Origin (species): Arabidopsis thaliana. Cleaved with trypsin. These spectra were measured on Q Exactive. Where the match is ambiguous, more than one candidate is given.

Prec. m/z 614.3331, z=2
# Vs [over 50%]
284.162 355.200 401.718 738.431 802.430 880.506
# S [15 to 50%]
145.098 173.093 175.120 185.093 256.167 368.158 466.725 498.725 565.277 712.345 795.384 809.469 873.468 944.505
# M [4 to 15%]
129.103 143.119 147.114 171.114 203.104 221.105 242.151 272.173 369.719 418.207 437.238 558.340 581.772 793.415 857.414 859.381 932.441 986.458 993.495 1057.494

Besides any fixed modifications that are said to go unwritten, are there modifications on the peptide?
Yes, the peptide carries acetylation on the N-terminus and oxidation on M7.

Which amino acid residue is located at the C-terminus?
Arginine, written R.

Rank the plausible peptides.
[Acetyl]-AAVAAPM[Oxidation]ASKPR (high, 99%)

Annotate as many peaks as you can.
143.119 is int. AV-CO, 171.114 is int. AV, 175.120 is y1, 185.093 is b2, 242.151 is int. AVA, 256.167 is a3, 272.173 is y2, 284.162 is b3, 355.200 is b4, 369.719 is y7-CH4SO++, 401.718 is y7++, 437.238 is y8++, 558.340 is y5, 738.431 is y7-CH4SO, 802.430 is y7, 809.469 is y8-CH4SO, 873.468 is y8, 880.506 is y9-CH4SO, 944.505 is y9

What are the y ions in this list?
y1, y2, y5, y7, y8 and y9.

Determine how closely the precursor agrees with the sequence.
Taking 614.3293 as the calculated m/z, the error equals +6.1 ppm.